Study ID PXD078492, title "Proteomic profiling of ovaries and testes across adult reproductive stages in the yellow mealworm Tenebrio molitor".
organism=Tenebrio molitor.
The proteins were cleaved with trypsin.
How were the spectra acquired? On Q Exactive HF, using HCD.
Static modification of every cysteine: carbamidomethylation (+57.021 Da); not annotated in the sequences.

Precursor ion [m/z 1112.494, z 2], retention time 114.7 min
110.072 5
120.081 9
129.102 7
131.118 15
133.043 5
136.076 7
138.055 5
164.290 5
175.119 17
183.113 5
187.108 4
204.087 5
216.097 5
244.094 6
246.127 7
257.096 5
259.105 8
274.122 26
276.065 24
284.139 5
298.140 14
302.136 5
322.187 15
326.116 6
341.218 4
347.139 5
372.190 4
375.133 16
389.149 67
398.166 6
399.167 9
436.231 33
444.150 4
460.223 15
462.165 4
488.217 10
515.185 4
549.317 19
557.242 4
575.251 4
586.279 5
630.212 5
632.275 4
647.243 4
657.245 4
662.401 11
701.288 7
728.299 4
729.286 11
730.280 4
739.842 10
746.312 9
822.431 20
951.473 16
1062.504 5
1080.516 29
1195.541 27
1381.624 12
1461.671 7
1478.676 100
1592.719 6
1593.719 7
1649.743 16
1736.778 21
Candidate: LCDVSGNPWDEECLLNFR [0.99]
Explained intensity: 81% | Bond coverage: 16 of 17 | Protein: Uncharacterized protein (GEV33_013483, A0A8J6H768) | Precursor neutral mass: 2222.973 Da | Order not fixed by the main ion series: L1-C2
Fragment matches:
110.072 5 ?
120.081 9 imm. F
129.102 7 ?
131.118 15 ?
133.043 5 imm. C(cam)
136.076 7 ?
138.055 5 ?
164.290 5 ?
175.119 17 y_1
183.113 5 ?
187.108 4 internal VS
204.087 5 ?
216.097 5 ?
244.094 6 ?
246.127 7 a_2
257.096 5 ?
259.105 8 internal SGN
274.122 26 b_2
276.065 24 internal CD
284.139 5 internal PW
298.140 14 ?
302.136 5 internal DVS
322.187 15 y_2
326.116 6 ?
341.218 4 internal LLN
347.139 5 ?
372.190 4 ?
375.133 16 internal CDV
389.149 67 b_3
398.166 6 ?
399.167 9 internal PWD
436.231 33 y_3
444.150 4 ?
460.223 15 a_4
462.165 4 internal CDVS
488.217 10 b_4
515.185 4 ?
549.317 19 y_4
557.242 4 b_5-H2O
575.251 4 b_5
586.279 5 ?
630.212 5 ?
632.275 4 b_6
647.243 4 ?
657.245 4 ?
662.401 11 y_5
701.288 7 ?
728.299 4 b_7-H2O
729.286 11 b_7-NH3
730.280 4 ?
739.842 10 y_11^2
746.312 9 b_7
822.431 20 y_6
951.473 16 y_7
1062.504 5 y_8-H2O
1080.516 29 y_8
1195.541 27 y_9
1381.624 12 y_10
1461.671 7 ?
1478.676 100 y_11
1592.719 6 y_12
1593.719 7 y_12+i
1649.743 16 y_13
1736.778 21 y_14